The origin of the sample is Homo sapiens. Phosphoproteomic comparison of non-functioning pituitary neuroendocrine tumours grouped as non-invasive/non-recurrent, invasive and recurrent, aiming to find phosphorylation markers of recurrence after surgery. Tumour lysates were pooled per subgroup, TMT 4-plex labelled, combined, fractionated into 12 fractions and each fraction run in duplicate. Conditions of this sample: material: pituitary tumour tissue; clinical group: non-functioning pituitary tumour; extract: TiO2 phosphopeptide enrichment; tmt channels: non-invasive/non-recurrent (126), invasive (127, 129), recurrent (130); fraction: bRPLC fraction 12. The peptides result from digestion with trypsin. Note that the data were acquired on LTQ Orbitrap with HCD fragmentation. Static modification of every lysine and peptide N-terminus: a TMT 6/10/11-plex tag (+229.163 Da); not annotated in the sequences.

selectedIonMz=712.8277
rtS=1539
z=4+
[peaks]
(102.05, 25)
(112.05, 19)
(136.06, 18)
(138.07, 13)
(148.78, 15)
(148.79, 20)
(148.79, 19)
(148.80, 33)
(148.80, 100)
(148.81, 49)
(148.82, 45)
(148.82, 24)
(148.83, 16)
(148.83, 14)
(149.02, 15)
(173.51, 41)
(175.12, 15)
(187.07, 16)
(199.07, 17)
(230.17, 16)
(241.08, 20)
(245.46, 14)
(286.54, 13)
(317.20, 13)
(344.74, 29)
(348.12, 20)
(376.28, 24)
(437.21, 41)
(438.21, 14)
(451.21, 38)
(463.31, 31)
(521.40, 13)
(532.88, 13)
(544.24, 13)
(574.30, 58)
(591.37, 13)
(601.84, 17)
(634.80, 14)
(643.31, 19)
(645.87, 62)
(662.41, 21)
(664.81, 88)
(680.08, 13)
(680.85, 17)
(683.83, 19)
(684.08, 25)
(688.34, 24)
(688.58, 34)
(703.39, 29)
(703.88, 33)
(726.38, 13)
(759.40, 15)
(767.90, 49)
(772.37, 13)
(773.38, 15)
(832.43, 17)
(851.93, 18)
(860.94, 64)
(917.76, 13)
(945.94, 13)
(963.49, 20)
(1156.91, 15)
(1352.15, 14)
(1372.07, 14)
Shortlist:
1) SQEES(ph)EEGEEDATSEVDKRR, probability 99%
Elemental formula: C105[13C]8H185N30[15N]2O51P
Backbone bonds with an ion: 9 of 19
Protein match: Secretogranin-1 (CHGB, P05060)
Protein positions: 259-278
Annotation: 102.05 is immonium E; 175.12 is y1; 230.17 is whole tag; 317.20 is b1; 344.74 is y3++; 574.30 is b3; 601.84 is y8-NH3++; 645.87 is y9++; 688.34 is prec-H3PO4++++; 688.58 is prec-H3PO4++++ isotope; 703.39 is y10++; 703.88 is y10++ isotope; 759.40 is y11-NH3++; 767.90 is y11++; 772.37 is b5-H3PO4; 832.43 is y12++; 851.93 is y13-H2O++; 860.94 is y13++